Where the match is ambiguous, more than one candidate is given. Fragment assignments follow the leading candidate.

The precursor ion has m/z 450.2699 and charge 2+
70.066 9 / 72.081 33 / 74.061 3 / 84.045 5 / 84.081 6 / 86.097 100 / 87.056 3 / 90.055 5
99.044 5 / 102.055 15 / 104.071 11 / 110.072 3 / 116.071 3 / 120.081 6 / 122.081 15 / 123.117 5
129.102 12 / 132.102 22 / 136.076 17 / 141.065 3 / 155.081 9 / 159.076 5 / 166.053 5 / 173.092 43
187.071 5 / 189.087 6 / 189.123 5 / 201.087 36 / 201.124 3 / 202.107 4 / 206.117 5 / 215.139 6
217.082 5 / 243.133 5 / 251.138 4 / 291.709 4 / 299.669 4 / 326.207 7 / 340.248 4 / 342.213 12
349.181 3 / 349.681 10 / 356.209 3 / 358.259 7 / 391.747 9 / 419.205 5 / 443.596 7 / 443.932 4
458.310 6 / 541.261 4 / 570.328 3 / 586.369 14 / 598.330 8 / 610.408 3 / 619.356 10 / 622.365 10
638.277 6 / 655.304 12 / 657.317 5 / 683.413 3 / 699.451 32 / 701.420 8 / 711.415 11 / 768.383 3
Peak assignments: 90.055: y_1 | 189.123: y_2 | 458.310: y_4 | 586.369: y_5 | 699.451: y_6 | 201.087: b_2 | 598.330: b_5 | 299.669: b_5++ | 711.415: b_6 | 356.209: b_6++ | 173.092: a_2 | 215.139: int. EL-CO | 243.133: int. EL | 72.081: imm(V) | 84.045: imm(E-H2O) | 86.097: imm(L/I) | 102.055: imm(E)
Peptide matches:
  AELQRLVA (0.99)
Modified residues: none; Monoisotopic mass: 898.5236 Da; Error: +1.8 ppm; Share of listed intensity explained: 51%; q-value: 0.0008; From protein: Mitochondrial import inner membrane translocase subunit Tim8 B (TIMM8B, Q9Y5J9); Location: 10-17; Protein's organism: Homo sapiens; Precursor neutral mass: 898.525 Da; Residues the ladder does not order: A1-E2

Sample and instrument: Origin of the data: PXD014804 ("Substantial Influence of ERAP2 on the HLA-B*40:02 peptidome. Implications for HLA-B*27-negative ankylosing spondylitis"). The analysed material came from Homo sapiens. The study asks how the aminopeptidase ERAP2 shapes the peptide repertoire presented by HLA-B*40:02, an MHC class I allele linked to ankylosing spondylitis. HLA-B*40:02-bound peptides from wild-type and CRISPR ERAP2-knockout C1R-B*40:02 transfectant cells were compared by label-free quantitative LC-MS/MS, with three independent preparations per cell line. The sample: strain: HMy2.C1R transfected with HLA-B*40:02; material: B lymphoblastoid cells; extract: HLA class I-bound peptides (W6/32 immunoaffinity, acid elution). No protease digestion was performed before the peptides were measured. Instrument: Q Exactive (fragmentation by HCD).